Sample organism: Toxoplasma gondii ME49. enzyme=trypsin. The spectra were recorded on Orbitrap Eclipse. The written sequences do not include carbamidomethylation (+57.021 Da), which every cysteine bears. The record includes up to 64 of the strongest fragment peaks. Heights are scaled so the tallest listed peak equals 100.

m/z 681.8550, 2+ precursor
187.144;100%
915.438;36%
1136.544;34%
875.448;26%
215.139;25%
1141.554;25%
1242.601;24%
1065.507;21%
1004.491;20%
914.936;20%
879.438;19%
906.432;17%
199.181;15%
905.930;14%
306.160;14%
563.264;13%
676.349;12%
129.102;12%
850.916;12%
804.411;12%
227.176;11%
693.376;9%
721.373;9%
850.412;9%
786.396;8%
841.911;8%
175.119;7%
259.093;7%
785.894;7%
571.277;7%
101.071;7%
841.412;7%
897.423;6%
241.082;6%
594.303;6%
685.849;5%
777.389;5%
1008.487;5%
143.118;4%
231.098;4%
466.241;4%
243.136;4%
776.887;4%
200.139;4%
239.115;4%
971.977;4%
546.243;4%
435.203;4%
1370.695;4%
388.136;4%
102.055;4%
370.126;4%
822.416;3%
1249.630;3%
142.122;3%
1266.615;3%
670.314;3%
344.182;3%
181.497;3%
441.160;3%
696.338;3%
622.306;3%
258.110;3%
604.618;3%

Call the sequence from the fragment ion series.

In neutral form, the 2+ precursor at m/z 681.8550 has a mass of 1361.695 Da.

y ladder from the C-terminus, baseline water + proton = 19.018:
y1 175.119: +156.101 = R
y ion 466.241: +291.122 = tentatively Q + Y, order unknown
y ion 594.303: +128.062 = Q
y ion 693.376: +99.073 = V
y ion 822.416: +129.040 = E
y ion 879.438: +57.022 = G
y ion 1008.487: +129.049 = E
y ion 1065.507: +57.020 = G
y ion 1136.544: +71.037 = A
y ion 1249.630: +113.086 = L/I
From the last y ion to the whole peptide (MH+): 113.07 = L/I

These steps get as far as LLAGEGEVQ[291.122]R, leaving the gaps open. Any L could be I.

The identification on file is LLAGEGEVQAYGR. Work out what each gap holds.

AYG accounts for the 291.122 gap (calc. 291.122).
Peptide mass: 1361.694 Da (calculated).

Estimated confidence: 99%
What each peak is: 1136.54 [y11]; 1065.51 [y10]; 879.44 [y8]; 199.18 [a2]; 676.35 [y6-NH3]; 804.41 [y7-H2O]; 227.18 [b2]; 693.38 [y6]; 175.12 [y1]; 101.07 [imm Q]; 594.30 [y5]; 1008.49 [y9]; 466.24 [y4]; 102.06 [imm E]; 822.42 [y7]; 1249.63 [y12]; 258.11 [int(AGE)]